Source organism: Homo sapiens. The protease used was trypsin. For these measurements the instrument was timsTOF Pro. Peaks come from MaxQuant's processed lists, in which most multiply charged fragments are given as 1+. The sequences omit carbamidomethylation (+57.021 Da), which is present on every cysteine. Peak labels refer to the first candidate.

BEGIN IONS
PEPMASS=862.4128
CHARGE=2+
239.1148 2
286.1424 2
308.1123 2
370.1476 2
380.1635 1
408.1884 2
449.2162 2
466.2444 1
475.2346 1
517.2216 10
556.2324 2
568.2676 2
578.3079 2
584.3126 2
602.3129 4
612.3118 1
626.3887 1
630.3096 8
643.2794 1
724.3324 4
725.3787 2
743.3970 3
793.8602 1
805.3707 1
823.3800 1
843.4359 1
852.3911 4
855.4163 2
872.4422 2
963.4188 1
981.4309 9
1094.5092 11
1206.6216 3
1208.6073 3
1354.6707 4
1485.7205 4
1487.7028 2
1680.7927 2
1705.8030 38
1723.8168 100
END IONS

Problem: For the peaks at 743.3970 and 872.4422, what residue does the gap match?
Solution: The gap amounts to 129.0452; the matching residue is glutamate (E) at residue mass 129.0426.

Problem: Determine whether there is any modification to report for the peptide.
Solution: Nope.

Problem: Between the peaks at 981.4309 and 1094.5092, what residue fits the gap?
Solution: The spacing of 113.0783 matches leucine or isoleucine (L/I), whose residue mass is 113.0841.

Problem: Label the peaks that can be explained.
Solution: 466.24 -> y_3 | 724.33 -> y_5 | 852.39 -> y_6 | 981.43 -> y_7 | 1094.51 -> y_8 | 1354.67 -> y_10 | 1485.72 -> y_11 | 239.11 -> b_2 | 517.22 -> b_4 | 630.31 -> b_5 | 743.40 -> b_6 | 872.44 -> b_7 | 449.22 -> y_3-NH3 | 963.42 -> y_7-H2O | 725.38 -> b_6-H2O | 602.31 -> a_5 | 1723.82 -> precursor | 380.16 -> int TMF

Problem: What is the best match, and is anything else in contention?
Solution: HTMFILEQEEYQR [firm]

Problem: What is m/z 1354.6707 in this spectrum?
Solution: mz=1354.6707; ion=y_10; description=the last 10 residues (FILEQEEYQR), charge 1+

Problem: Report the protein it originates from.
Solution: Myosin-10 (MYH10, P35580), residues 489 to 501; number of other genes with the same peptide: 2.

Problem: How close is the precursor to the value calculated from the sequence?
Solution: Referenced to the computed m/z of 862.4091, the error is +4.3 ppm.

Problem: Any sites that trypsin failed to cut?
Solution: No missed sites.